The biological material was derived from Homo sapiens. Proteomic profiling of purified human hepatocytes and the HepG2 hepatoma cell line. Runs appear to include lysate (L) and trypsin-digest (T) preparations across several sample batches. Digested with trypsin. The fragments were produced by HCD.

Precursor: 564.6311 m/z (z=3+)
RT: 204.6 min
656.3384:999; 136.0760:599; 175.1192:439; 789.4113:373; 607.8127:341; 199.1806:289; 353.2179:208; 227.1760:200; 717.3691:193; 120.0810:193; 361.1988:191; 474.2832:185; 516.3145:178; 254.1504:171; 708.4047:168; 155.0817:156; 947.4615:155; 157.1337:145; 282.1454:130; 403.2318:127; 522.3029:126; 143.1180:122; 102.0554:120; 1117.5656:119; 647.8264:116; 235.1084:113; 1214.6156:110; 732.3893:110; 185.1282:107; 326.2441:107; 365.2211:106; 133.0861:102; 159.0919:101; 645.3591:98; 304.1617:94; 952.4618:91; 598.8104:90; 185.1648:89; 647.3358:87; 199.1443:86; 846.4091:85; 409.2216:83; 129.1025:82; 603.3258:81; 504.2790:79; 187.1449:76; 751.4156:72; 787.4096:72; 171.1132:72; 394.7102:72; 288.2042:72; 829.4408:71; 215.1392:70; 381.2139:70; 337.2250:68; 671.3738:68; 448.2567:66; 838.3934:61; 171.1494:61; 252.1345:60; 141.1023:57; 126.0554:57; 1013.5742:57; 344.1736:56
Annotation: y1 = 175.1192; y2 = 361.1988; y3 = 474.2832; y4 = 603.3258; y5 = 717.3691; y6 = 846.4091; y7 = 947.4615; y9 = 1117.5656; y10 = 1214.6156; y10(2+) = 607.8127; y11(2+) = 656.3384; b3 = 282.1454; b4 = 381.2139; y2-NH3 = 344.1736; y10-H2O(2+) = 598.8104; y11-H2O(2+) = 647.3358; y11-NH3(2+) = 647.8264; b9-NH3 = 829.4408; a3 = 254.1504; a4 = 353.2179; internal-GI-CO = 143.1180; internal-PG = 155.0817; internal-GI = 171.1132; internal-LT-CO = 187.1449; internal-LT = 215.1392; internal-PPG = 252.1345; internal-PPGL = 365.2211; imm. E = 102.0554; imm. W = 159.0919
Putative peptide: [-17.0265]-QGIVPPGLTENELWR
Estimated confidence: 0.99
Molecular formula: C77H118N20O23
Monoisotopic mass: 1690.8679 Da
Mass error: +2.1 ppm
Cleavages seen: 11 of 14
Protein's organism: Homo sapiens
Neutral mass: 1690.871 Da